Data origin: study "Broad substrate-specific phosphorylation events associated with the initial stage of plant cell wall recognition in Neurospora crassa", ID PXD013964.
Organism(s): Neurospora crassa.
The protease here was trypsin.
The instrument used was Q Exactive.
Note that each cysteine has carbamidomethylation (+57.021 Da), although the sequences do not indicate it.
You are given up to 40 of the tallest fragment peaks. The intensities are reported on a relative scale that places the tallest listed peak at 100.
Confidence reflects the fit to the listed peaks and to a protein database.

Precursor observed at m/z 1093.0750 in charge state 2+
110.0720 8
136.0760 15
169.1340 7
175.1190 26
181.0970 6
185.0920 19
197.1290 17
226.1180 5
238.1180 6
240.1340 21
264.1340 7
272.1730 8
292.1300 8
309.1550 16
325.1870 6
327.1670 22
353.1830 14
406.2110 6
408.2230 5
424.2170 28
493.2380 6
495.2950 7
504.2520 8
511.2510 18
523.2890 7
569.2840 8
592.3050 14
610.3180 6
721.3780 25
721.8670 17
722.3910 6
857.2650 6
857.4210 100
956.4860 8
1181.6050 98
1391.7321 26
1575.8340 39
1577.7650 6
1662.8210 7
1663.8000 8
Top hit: VPSPAASPSPIPQVPQQSGGQR
Reliability: 90%
Modifications: none
Formula: C94H153N29O31
Calculated mass: 2184.1287 Da
Matched intensity: 74%
Protein's organism: Neurospora crassa
Measured neutral mass: 2184.135 Da
Identified fragments:
* 169.1340 = a2
* 175.1190 = y1
* 185.0920 = int(PS)
* 197.1290 = b2
* 226.1180 = int(PQ)
* 240.1340 = int(PAA)
* 325.1870 = int(PQV)
* 327.1670 = int(SPAA)
* 353.1830 = int(PSPA)
* 424.2170 = int(PSPAA)
* 495.2950 = a6
* 504.2520 = y5
* 511.2510 = int(PSPAAS)
* 523.2890 = b6
* 592.3050 = b7-H2O
* 610.3180 = b7
* 857.4210 = y8
* 956.4860 = y9
* 1181.6050 = y11
* 1391.7321 = y13
* 1575.8340 = y15